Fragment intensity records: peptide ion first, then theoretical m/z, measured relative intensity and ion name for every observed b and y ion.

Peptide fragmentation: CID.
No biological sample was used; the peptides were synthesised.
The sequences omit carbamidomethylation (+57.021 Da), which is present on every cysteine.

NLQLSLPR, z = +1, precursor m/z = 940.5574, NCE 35
272.172	19 y2
356.193	100 b3
385.256	30 y3
469.277	45 b4
472.288	31 y4
556.309	30 b5
585.372	34 y5
669.393	20 b6
713.430	17 y6
826.515	32 y7

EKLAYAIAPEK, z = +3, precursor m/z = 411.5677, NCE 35
129.576	4 b2²⁺
147.113	3 y1
186.118	1 b3²⁺
187.108	6 y3²⁺
222.626	15 y4²⁺
258.145	2 b2
276.155	1 y2
279.168	59 y5²⁺
303.168	5 b5²⁺
314.687	26 y6²⁺
338.687	9 b6²⁺
371.229	2 b3
373.208	74 y3
395.229	25 b7²⁺
396.219	10 y7²⁺
430.747	12 b8²⁺
431.737	3 y8²⁺
442.266	4 b4
444.245	100 y4
479.274	1 b9²⁺
488.279	3 y9²⁺
543.795	2 b10²⁺
552.327	4 y10²⁺
557.329	63 y5
605.329	5 b5
628.366	14 y6
676.366	16 b6
789.451	3 b7

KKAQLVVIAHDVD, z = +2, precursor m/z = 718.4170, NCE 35
257.197	3 b2
328.234	2 b3
348.140	2 y3
384.261	2 b7²⁺
440.803	2 b8²⁺
456.293	4 b4
485.199	19 y4
490.774	2 y9²⁺
544.851	27 b10²⁺
554.803	4 y10²⁺
556.236	26 y5
569.377	16 b5
590.322	3 y11²⁺
602.364	89 b11²⁺
651.898	100 b12²⁺
654.370	26 y12²⁺
668.445	28 b6
669.320	32 y6
767.514	29 b7
768.389	37 y7
867.457	13 y8
880.598	41 b8
951.635	31 b9
980.541	8 y9
1088.694	5 b10
1108.600	5 y10
1179.637	17 y11
1203.721	2 b11
1307.732	3 y12

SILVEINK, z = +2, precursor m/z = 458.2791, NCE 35
201.123	30 b2
261.156	2 y2
314.207	14 b3
358.221	11 y6²⁺
374.240	3 y3
413.276	7 b4
503.282	13 y4
542.318	3 b5
602.351	28 y5
655.403	2 b6
715.435	100 y6
769.445	1 b7

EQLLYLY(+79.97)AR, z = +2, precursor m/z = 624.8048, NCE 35
246.156	4 y2
258.108	4 b2
371.193	6 b3
383.170	1 y5²⁺
439.712	3 y6²⁺
484.277	7 b4
489.186	37 y3
496.254	7 y7²⁺
602.270	60 y4
647.340	4 b5
760.424	4 b6
765.333	100 y5
878.417	22 y6
991.501	10 y7
1003.454	1 b7

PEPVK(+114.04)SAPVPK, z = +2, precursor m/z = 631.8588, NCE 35
227.103	5 b2
244.166	14 y2
420.751	2 y7²⁺
423.224	1 b4
440.287	6 y4
511.324	3 y5
518.811	100 y9²⁺
598.356	9 y6
665.362	4 b5
752.394	2 b6
823.431	5 b7
840.494	7 y7
939.562	1 y8
1019.552	20 b9
1036.615	26 y9